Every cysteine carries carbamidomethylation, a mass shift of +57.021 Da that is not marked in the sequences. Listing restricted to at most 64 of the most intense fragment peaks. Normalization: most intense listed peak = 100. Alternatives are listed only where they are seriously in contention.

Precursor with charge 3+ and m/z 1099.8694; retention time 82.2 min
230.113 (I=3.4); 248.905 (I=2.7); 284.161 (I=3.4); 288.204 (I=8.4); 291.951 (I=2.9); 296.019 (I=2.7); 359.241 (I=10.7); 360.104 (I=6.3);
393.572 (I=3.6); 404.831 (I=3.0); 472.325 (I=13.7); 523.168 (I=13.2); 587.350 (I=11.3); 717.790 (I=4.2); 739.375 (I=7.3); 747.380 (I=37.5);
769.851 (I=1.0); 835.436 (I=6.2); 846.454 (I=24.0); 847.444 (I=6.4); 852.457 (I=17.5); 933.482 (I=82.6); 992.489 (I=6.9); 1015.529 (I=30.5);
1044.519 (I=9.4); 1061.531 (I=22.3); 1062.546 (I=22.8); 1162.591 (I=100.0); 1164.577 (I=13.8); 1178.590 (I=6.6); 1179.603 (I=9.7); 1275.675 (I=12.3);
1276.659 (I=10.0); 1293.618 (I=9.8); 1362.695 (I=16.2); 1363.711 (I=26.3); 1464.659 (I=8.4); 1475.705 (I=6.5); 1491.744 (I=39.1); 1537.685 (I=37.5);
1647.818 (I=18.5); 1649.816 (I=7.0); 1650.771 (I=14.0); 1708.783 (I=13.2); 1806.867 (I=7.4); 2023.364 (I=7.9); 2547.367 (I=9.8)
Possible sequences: {"VSSLTHNLYYDEDIGVESLTQSVCDLALR": "confident, 99%"}
Mods: only the fixed ones; Calculated monoisotopic mass: 3296.5871 Da; Precursor error: -0.2 ppm; Share of listed intensity explained: 77%; Bonds covered: 19 of 28; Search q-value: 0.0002; Protein's organism: Candida albicans; Neutral mass: 3296.586 Da; Stretches of unproven order: V1-N7, E12-D13, G15-V16, L28-R29
Peak labels: 1162.591 y10, 933.482 y8, 1491.744 y13, 747.380 y6, 1537.685 b13, 1015.529 b9, 846.454 y7, 1061.531 y9, 1647.818 y15, 852.457 b8, 1362.695 y12, 1650.771 b14, 472.325 y4, 523.168 int. YDED, 1275.675 y11, 587.350 y5, 359.241 y3, 1293.618 b11, 1044.519 y9-NH3, 288.204 y2, 1806.867 b16, 739.375 b7, 1178.590 b10, 360.104 int. DED, 835.436 b8-NH3, 230.113 int. TQ

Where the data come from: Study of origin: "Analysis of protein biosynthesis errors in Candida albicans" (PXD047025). Taxon: Candida albicans. Proteolysis: trypsin. Instrument: Q Exactive.